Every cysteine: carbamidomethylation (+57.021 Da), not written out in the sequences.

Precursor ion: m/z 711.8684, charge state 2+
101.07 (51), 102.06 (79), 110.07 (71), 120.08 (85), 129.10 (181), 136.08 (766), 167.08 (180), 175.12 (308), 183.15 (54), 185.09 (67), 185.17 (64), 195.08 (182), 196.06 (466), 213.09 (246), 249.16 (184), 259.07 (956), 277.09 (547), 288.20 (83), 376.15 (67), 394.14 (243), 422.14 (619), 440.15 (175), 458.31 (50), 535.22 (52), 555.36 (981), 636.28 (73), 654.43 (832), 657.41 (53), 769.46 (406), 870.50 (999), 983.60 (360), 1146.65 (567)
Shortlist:
1. EM[Oxidation]YLTDVPGLLR (confident)
Calculated mass: 1421.7225 Da | Precursor error: -0.1 ppm | Bonds covered: 9 of 11 | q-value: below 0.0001 | Protein match: Bifunctional protein GlmU (glmU, A0AAD3ZY69) | Protein positions: 202-213
Peaks accounted for: a1 = 102.06, immonium Y = 136.08, y1 = 175.12, b2-64 = 213.09, b2-18 = 259.07, b2 = 277.09, y2 = 288.20, b3-64 = 376.15, b3-18 = 422.14, b3 = 440.15, y4 = 458.31, b4-18 = 535.22, y5 = 555.36, b5-18 = 636.28, y6 = 654.43, y7 = 769.46, y8 = 870.50, y9 = 983.60, y10 = 1146.65

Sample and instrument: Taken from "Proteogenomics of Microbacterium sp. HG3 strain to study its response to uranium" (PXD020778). Source organism: Microbacterium sp. Sample details: strain: HG3. Cleaved with trypsin. Measured on Q Exactive HF.